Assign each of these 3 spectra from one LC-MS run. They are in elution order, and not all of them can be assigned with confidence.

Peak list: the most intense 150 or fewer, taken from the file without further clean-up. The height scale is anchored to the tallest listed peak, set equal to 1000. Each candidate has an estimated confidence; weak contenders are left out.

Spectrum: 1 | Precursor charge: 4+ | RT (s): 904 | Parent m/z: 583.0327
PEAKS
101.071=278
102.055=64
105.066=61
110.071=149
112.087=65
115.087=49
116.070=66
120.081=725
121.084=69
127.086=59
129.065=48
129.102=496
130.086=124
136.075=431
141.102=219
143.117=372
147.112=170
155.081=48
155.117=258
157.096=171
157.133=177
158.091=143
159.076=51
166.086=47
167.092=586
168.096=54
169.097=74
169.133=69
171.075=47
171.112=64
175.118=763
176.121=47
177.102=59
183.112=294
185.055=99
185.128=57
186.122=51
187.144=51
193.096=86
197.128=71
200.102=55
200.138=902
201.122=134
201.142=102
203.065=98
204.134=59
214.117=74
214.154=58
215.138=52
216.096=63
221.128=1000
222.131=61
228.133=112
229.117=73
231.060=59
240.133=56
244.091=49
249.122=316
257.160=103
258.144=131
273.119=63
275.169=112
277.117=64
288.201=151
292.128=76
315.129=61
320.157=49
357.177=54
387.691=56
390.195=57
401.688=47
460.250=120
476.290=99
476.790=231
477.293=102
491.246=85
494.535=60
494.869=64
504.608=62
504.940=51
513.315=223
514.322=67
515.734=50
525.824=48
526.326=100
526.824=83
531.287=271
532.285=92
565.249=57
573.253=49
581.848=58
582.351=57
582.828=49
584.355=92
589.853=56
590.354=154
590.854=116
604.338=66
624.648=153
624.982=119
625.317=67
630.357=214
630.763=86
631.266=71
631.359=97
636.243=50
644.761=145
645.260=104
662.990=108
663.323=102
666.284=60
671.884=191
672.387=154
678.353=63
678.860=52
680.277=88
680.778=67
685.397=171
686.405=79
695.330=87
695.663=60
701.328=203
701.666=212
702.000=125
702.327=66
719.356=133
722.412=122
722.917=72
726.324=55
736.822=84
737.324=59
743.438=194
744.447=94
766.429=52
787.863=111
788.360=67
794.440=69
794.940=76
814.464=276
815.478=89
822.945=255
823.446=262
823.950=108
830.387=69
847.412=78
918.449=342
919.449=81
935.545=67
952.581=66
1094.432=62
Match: NIDDGTSDRPYSH[Carbamidomethyl]ALVAGIDR
Estimated probability: 0.65
Peaks accounted for: 110.07: immonium H | 112.09: immonium R-NH3 | 136.08: immonium Y | 158.09: y1-NH3 | 175.12: y1 | 176.12: y1 iso1 | 200.14: a2 | 201.14: a2 iso1 | 228.13: b2 | 273.12: y2-NH3 | 357.18: int(AGID) | 460.25: y4 | 504.61: y13^3+ | 504.94: y13^3+ iso1 | 531.29: y5 | 624.65: y17^3+ | 624.98: y17^3+ iso1 | 625.32: y17^3+ iso2 | 630.36: y6 | 631.36: y6 iso1 | 662.99: y18^3+ | 663.32: y18^3+ iso1 | 678.35: y12^2+ | 678.86: y12^2+ iso1 | 701.33: y19^3+ | 701.67: y19^3+ iso1 | 702.00: y19^3+ iso2 | 743.44: y7 | 744.45: y7 iso1

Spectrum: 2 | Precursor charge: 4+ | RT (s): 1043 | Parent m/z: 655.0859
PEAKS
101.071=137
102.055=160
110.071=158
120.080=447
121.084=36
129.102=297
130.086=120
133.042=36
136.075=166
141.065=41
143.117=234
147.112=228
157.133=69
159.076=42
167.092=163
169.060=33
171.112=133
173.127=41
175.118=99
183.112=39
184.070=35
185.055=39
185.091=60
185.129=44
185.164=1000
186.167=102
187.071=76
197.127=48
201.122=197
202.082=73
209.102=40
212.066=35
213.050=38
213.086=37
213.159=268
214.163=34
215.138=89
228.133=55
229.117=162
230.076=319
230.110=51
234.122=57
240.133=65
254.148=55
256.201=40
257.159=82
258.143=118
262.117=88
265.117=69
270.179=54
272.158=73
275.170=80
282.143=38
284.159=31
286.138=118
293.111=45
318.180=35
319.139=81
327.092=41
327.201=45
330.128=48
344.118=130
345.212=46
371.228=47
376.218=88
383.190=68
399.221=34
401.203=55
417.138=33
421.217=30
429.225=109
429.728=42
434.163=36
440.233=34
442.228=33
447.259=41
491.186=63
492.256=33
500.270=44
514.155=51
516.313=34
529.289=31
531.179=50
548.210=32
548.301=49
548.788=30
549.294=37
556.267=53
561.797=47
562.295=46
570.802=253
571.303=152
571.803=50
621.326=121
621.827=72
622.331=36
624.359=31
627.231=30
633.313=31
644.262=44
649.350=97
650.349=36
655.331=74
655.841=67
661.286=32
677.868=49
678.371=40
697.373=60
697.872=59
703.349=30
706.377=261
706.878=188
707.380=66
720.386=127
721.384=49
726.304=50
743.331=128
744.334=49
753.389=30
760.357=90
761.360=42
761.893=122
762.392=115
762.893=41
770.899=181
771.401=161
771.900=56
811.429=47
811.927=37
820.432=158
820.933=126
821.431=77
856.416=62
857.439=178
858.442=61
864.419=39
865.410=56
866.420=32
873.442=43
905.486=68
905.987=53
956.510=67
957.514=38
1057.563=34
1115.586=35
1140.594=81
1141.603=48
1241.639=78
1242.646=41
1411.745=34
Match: no reliable match

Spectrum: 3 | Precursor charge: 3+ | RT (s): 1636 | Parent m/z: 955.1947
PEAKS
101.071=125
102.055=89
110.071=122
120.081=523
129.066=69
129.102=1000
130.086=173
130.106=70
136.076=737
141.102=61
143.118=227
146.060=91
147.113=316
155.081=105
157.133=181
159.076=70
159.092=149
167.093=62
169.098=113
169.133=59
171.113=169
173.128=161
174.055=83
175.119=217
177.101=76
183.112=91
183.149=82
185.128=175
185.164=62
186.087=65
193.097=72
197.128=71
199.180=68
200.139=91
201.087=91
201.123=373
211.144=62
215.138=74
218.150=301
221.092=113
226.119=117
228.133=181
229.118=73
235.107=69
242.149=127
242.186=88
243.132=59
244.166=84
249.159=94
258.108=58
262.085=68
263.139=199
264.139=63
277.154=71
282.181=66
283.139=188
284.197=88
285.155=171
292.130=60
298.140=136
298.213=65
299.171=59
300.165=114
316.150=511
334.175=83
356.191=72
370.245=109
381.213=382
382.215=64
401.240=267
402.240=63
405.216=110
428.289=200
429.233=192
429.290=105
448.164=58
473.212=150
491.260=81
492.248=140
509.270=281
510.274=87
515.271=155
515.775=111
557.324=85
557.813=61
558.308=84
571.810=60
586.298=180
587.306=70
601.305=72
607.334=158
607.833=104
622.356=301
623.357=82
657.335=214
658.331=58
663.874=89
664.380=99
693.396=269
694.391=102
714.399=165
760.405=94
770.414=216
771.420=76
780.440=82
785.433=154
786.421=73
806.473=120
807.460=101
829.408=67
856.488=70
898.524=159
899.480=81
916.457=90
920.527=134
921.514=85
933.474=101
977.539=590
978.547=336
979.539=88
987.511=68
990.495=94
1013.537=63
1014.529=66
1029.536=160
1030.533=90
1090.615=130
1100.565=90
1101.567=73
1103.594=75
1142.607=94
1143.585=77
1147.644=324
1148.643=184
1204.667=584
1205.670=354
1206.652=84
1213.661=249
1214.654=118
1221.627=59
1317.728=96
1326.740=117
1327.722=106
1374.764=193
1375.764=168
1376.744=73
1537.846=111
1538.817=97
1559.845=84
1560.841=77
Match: ISDIKPGQW[Trp->Kynurenin]IAIYGLGGLGNLALQYAK
Estimated probability: 0.85
Peaks accounted for: 101.07: immonium Q | 129.10: y1-H2O | 130.09: y1-NH3 | 130.11: y1-H2O iso1 | 136.08: immonium Y | 143.12: int(GL-CO) | 147.11: y1 | 155.08: int(PG) | 157.13: int(IA-CO) | 159.09: immonium W | 171.11: int(GL) | 173.13: a2 | 183.11: b2-H2O | 185.13: int(IA) | 186.09: int(GQ) | 193.10: int(YG-CO) | 200.14: y2-H2O | 201.12: b2 | 218.15: y2 | 221.09: int(YG) | 228.13: int(NL) | 229.12: int(DI) | 235.11: int(YA) | 242.15: int(LQ) | 242.19: int(IK) | 249.16: int(IY-CO) | 277.15: int(IY) | 283.14: int(PGQ) | 285.16: int(LGN) | 292.13: int(QY) | 298.14: b3-H2O | 298.21: int(IAI) | 299.17: int(NLA) | 316.15: b3 | 334.18: int(IYG) | 356.19: int(GNLA) | 381.21: y3 | 382.22: y3 iso1 | 401.24: a4 | 402.24: a4 iso1 | 429.23: b4 | 473.21: int(PGQW[Trp->Kynurenin]) | 491.26: y4-H2O | 492.25: y4-NH3 | 509.27: y4 | 510.27: y4 iso1 | 515.27: b9^2+ | 515.78: b9^2+ iso1 | 557.32: b5 | 571.81: b10^2+ | 586.30: int(PGQW[Trp->Kynurenin]I) | 587.31: int(PGQW[Trp->Kynurenin]I) iso1 | 607.33: b11^2+ | 607.83: b11^2+ iso1 | 622.36: y5 | 623.36: y5 iso1 | 657.34: int(PGQW[Trp->Kynurenin]IA) | 663.87: b12^2+ | 664.38: b12^2+ iso1 | 693.40: y6 | 806.47: y7 | 920.53: y8 | 977.54: y9 | 978.55: y9 iso1 | 1029.54: b9 | 1030.53: b9 iso1 | 1090.62: y10 | 1142.61: b10 | 1147.64: y11 | 1148.64: y11 iso1 | 1204.67: y12 | 1205.67: y12 iso1 | 1213.66: b11 | 1214.65: b11 iso1 | 1326.74: b12 | 1374.76: y14 | 1375.76: y14 iso1 | 1537.85: y15

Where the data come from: The peptides come from proteins digested with trypsin. Note that the data were acquired on Q Exactive HF with HCD fragmentation.